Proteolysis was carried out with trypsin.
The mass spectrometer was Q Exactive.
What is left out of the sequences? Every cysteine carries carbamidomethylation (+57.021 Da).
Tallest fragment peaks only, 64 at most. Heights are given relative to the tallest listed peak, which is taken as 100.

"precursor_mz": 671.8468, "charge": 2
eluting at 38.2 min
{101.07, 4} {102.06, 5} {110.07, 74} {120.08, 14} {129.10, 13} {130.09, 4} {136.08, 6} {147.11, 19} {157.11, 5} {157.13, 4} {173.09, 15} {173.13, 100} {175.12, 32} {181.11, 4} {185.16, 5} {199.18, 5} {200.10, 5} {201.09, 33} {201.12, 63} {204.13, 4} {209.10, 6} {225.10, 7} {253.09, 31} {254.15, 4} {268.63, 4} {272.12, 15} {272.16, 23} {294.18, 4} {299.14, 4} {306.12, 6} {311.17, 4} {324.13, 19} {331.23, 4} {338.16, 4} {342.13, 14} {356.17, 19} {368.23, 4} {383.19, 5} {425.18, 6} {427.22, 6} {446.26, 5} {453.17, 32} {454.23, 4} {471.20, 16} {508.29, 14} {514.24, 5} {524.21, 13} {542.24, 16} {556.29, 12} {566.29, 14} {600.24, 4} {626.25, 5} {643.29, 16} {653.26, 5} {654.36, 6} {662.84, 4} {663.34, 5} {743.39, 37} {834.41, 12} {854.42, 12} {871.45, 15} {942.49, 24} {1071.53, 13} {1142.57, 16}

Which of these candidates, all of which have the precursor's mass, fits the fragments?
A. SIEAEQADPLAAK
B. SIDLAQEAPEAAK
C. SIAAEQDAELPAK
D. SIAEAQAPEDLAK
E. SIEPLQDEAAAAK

Selected: D, SIAEAQAPEDLAK. Matched ions (b and y): 4 for A, 3 for B, 7 for C, 10 for D and 5 for E.

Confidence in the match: 0.99
Peak assignments: immonium Q 101.07 | immonium E 102.06 | y1-H2O+ 129.10 | y1-NH3+ 130.09 | y1+ 147.11 | a2+ 173.13 | b2+ 201.12 | b3-H2O+ 254.15 | AEA internal 272.12 | b3+ 272.16 | y3+ 331.23 | PED internal 342.13 | b4-H2O+ 383.19 | y8-H2O++ 427.22 | y4+ 446.26 | b5-H2O+ 454.23 | p-H2O++ 662.84 | p-NH3++ 663.34 | y7+ 743.39 | y8-NH3+ 854.42 | y8+ 871.45 | y9+ 942.49 | y10+ 1071.53 | y11+ 1142.57